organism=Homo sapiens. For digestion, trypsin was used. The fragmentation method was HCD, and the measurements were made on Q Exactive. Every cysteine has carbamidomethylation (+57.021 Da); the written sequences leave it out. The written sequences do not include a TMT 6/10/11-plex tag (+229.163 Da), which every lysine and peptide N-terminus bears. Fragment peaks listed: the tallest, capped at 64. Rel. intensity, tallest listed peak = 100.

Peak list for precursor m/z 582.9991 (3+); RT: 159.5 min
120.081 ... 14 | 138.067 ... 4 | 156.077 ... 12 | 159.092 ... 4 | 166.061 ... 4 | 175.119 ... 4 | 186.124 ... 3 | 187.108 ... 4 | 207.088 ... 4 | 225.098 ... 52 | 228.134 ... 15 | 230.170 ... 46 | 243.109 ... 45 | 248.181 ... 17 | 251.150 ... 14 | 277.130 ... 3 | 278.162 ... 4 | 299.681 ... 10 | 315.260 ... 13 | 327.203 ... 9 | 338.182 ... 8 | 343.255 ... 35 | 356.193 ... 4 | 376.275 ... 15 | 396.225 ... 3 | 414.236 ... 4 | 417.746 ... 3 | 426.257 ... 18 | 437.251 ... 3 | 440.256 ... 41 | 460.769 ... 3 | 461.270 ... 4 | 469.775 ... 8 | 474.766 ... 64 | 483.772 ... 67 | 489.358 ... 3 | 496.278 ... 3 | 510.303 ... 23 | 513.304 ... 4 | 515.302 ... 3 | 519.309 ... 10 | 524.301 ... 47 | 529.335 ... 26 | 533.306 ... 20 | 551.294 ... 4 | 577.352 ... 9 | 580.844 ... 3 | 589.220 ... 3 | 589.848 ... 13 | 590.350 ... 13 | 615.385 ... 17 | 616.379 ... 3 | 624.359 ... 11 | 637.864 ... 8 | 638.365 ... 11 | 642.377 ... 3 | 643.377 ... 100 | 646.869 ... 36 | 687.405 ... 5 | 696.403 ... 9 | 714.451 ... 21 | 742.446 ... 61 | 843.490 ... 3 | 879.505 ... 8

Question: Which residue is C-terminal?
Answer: Serine (S).

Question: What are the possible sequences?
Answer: IWNVHSVLNVLHS - 99%

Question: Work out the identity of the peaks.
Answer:
y2: 243.11
y3: 356.19
y4^2+: 228.13
b1: 343.26
b2: 529.34
b3: 643.38
b4: 742.45
b5: 879.51
b5^2+: 440.26
b6^2+: 483.77
b7^2+: 533.31
b8^2+: 589.85
b9^2+: 646.87
b10^2+: 696.40
y2-H2O: 225.10
y3-H2O: 338.18
y4-H2O: 437.25
y5-H2O: 551.29
b6-H2O^2+: 474.77
b7-H2O^2+: 524.30
b8-H2O^2+: 580.84
b9-H2O^2+: 637.86
b10-H2O^2+: 687.41
a1: 315.26
a3: 615.39
a4: 714.45
internal SV: 187.11
internal LH: 251.15
internal VLN: 327.20
internal SVLN: 414.24
imm(W): 159.09
intact tag: 230.17
b8^2+ isotope: 590.35
b9-H2O^2+ isotope: 638.37